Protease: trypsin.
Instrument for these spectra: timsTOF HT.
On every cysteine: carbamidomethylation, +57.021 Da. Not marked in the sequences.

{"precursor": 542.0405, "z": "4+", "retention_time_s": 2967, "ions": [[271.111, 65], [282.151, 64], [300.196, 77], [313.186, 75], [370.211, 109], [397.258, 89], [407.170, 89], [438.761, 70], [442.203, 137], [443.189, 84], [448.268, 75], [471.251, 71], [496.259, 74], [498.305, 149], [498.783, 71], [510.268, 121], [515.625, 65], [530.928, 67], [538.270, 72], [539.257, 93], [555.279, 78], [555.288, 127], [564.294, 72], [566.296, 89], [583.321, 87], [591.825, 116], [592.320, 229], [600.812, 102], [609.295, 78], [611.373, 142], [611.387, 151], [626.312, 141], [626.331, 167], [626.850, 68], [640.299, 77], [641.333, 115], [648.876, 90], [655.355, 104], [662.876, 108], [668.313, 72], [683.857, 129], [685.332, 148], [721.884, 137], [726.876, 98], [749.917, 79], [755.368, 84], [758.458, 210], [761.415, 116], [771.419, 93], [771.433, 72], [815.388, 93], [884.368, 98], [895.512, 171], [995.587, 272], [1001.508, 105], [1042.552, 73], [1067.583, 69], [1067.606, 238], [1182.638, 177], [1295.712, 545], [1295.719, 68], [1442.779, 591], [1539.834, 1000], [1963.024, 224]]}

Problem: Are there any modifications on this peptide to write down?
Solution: No, there is none to report.

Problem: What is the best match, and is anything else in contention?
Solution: ALQQNAPFIDATHFITHLK
Confidence: 99%

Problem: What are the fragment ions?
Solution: 313.186: b(3) | 370.211: internal LQQ | 397.258: y(3) | 442.203: internal QQNA | 448.268: y(7)(2+) | 498.305: y(4) | 498.783: y(8)(2+) | 538.270: b(5)-NH3 | 555.288: b(5) | 591.825: y(10)(2+) | 609.295: b(6)-NH3 | 611.387: y(5) | 626.331: b(6) | 721.884: y(12)(2+) | 758.458: y(6) | 761.415: y(13)-H2O(2+) | 895.512: y(7) | 1001.508: b(18)-NH3(2+) | 1067.606: y(9) | 1182.638: y(10) | 1295.712: y(11) | 1442.779: y(12) | 1539.834: y(13) | 1963.024: y(17)-H2O

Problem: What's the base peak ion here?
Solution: The peak at m/z 1539.834 is assigned to y(13), which represents the last 13 residues (PFIDATHFITHLK), charge 1+.

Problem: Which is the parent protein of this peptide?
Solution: Dihydrofolate synthase/folylpolyglutamate synthase (D1632_02385, A0A3M7LH17), residues 215 to 233.

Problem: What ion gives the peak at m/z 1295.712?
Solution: Ion: y(11). m/z: 1295.712. Corresponds to the last 11 residues (IDATHFITHLK), charge 1+.